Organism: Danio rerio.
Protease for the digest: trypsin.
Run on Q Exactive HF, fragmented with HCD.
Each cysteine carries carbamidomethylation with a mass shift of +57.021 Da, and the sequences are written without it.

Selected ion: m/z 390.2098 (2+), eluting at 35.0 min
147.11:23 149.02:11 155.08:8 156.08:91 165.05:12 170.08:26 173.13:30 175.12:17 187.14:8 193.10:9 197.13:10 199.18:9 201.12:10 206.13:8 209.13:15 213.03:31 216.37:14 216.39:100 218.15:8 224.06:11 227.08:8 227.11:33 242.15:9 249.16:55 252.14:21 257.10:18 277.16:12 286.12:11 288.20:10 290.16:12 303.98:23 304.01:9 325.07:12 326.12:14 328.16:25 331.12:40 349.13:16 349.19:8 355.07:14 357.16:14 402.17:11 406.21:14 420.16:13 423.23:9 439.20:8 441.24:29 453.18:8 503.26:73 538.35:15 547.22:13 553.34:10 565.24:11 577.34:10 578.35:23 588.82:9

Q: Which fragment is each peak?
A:
ion	m/z
y1	147.11
y2	218.15
y3	349.19
y4	406.21
y5	503.26
y5²⁺	252.14
b2	277.16
y2-NH3	201.12
a2	249.16
PGM internal	286.12
PGMA internal	357.16

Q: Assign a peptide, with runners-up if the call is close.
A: YLPGMAK - 98%

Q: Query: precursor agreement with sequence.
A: The m/z calculates to 390.2096, so the error is +0.4 ppm.

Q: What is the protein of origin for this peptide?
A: Spermidine synthase (srm, Q7SY20), residues 124 to 130.